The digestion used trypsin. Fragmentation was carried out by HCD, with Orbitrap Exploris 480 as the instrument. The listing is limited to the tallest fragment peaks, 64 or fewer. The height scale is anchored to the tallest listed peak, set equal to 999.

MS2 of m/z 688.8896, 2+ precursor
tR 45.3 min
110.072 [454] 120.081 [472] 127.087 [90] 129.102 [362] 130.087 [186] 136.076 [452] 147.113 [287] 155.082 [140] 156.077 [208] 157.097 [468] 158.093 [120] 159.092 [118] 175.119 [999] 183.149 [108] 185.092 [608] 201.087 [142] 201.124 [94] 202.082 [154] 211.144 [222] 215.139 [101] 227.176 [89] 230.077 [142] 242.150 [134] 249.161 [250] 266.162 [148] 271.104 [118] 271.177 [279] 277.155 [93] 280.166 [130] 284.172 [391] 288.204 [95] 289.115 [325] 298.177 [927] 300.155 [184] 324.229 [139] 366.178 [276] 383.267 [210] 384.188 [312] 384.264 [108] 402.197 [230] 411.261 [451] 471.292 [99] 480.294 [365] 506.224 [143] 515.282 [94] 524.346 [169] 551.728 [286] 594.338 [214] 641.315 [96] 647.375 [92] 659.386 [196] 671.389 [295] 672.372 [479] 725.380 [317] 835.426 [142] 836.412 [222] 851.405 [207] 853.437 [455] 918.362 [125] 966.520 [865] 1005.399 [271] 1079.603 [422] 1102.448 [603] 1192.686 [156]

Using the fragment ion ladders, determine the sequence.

Since the precursor at m/z 688.8896 has charge 2+, its neutral mass is 1375.765 Da.

y series, read from the C-terminus, starting from water plus a proton (19.018):
y1 147.113: +128.095 = K
y2 284.172: +137.059 = H
y4 480.294: +196.122 = perhaps P + V (order unknown)
y5 594.338: +114.044 = N
y6 725.380: +131.042 = M
y7 853.437: +128.057 = Q
y8 966.520: +113.083 = L/I
y9 1079.603: +113.083 = L/I
y10 1192.686: +113.083 = L/I
Step from the last y ion to MH+: 184.09 = perhaps P + S (order unknown)

Reading the b ions from the N-terminus, with a proton (1.007) as the start:
b2 185.092: +184.085 = perhaps P + S (order unknown)
b3 298.177: +113.085 = L/I
b4 411.261: +113.084 = L/I
b5 524.346: +113.085 = L/I

Reading, N- to C-terminus: {184.085}LLLQMN{196.122}HK (unresolved stretches are given as masses). I and L are not distinguished.

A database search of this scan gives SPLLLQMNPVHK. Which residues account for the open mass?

184.085 Da is SP, whose residues add up to 184.085.
196.122 Da is PV, whose residues add up to 196.121.
Its calculated mass is 1375.765 Da, and the precursor gives 1375.765.

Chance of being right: 0.99
Fragment annotation: imm. H (110.07); y1-H2O (129.10); y1-NH3 (130.09); y1 (147.11); a2 (157.10); internal PL-CO (183.15); b2 (185.09); internal PL (211.14); internal LL (227.18); internal LQ (242.15); y2-H2O (266.16); b3-H2O (280.17); y2 (284.17); b3 (298.18); internal PLL (324.23); a4 (383.27); b4 (411.26); y4 (480.29); b5 (524.35); y5 (594.34); y6 (725.38); y7-NH3 (836.41); y7 (853.44); y8 (966.52); y9 (1079.60); y10 (1192.69)